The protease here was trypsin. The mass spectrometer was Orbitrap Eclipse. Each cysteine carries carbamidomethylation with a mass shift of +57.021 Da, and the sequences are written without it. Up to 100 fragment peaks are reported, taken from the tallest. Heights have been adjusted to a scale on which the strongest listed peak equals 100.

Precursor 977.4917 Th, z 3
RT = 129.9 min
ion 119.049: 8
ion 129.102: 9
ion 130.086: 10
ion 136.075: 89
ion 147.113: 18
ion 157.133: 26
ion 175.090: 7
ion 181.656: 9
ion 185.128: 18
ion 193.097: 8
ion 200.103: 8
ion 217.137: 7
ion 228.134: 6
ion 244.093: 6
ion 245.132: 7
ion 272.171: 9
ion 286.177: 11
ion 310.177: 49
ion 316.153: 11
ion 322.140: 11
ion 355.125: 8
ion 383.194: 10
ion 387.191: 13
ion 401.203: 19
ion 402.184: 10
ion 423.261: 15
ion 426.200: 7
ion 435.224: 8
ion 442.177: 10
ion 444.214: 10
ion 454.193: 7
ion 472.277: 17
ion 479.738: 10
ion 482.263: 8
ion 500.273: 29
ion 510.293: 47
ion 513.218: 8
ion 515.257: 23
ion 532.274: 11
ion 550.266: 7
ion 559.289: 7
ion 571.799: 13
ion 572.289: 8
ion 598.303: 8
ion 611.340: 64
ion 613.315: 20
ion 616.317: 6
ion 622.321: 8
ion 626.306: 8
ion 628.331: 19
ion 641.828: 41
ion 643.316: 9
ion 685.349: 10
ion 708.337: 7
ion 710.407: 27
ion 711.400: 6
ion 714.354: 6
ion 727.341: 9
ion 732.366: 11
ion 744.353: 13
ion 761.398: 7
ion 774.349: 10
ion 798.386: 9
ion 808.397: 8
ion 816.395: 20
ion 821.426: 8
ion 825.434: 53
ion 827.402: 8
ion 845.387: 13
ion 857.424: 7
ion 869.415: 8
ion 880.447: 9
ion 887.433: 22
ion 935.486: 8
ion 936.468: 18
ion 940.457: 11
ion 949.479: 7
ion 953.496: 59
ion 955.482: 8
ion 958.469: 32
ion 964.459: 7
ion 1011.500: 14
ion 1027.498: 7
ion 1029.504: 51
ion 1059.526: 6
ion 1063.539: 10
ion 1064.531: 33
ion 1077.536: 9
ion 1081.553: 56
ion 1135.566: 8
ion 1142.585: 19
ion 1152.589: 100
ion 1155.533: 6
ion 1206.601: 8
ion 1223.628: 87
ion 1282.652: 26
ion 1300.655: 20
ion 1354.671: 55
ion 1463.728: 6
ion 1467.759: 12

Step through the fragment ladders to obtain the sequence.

The 3+ precursor ion, m/z 977.4917, has neutral mass 2929.453 Da.

y ions read from the C-terminal end; the starting point is water plus a proton (19.018):
y1 147.113: +128.095 = K
y2 310.177: +163.064 = Y
y3 423.261: +113.084 = L/I
y4 510.293: +87.032 = S
y5 611.340: +101.047 = T
y6 710.407: +99.067 = V
y7 825.434: +115.027 = D
y8 953.496: +128.062 = Q
y9 1081.553: +128.057 = Q
y10 1152.589: +71.036 = A
y11 1223.628: +71.039 = A
y12 1354.671: +131.043 = M
y13 1467.759: +113.088 = L/I
Remaining mass between the last y ion and MH+: 1462.70 = unidentified residues

b-ion ladder, read starting at the N-terminus, from a single proton (1.007):
b2 185.128: +184.121 = tentatively A + L/I, order unknown
b3 286.177: +101.049 = T
b4 401.203: +115.026 = D
b5 500.273: +99.070 = V
b6 628.331: +128.058 = Q
b7 685.349: +57.018 = G
b8 816.395: +131.046 = M
b9 887.433: +71.038 = A
b10 958.469: +71.036 = A
b11 1029.504: +71.035 = A
b12 1142.585: +113.081 = L/I
b14 1300.655: +158.070 = tentatively A + S, or G + T, order unknown
b15 1463.728: +163.073 = Y

Combined: [184.121 Da]TDVQGMAAAL[158.070 Da]YLMAAQQDVTSLYK. These steps give only the mass of each gap. Leu and Ile weigh the same, so both are written L.

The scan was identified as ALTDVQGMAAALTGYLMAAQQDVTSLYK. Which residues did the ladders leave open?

AL accounts for the 184.121 gap (calc. 184.121).
TG accounts for the 158.070 gap (calc. 158.069).
Total: 2929.457 Da calculated, 2929.453 Da from the precursor.

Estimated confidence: very strong
Interpreted peaks: y1-H2O 129.102, y1-NH3 130.086, immonium Y 136.075, y1 147.113, a2 157.133, b2 185.128, int. AQ 200.103, int. LM-CO 217.137, int. VQ 228.134, int. QD 244.093, int. LM 245.132, b3 286.177, y2 310.177, int. TDV 316.153, int. TGY 322.140, b4-H2O 383.194, b4 401.203, int. MAAQ 402.184, y3 423.261, int. LTGY 435.224, a5 472.277, b5-H2O 482.263, b5 500.273, y4 510.293, y9-H2O++ 532.274, y5 611.340, b6 628.331, b7 685.349, y6 710.407, b8-H2O 798.386, b8 816.395, y7 825.434, b9-H2O 869.415, b9 887.433, y8-H2O 935.486, y8-NH3 936.468, b10-H2O 940.457, y8 953.496, b10 958.469, b11-H2O 1011.500, b11 1029.504, y9-H2O 1063.539, y9-NH3 1064.531, y9 1081.553, y10-NH3 1135.566, b12 1142.585, y10 1152.589, y11-NH3 1206.601, y11 1223.628, b14-H2O 1282.652, b14 1300.655, y12 1354.671, b15 1463.728, y13 1467.759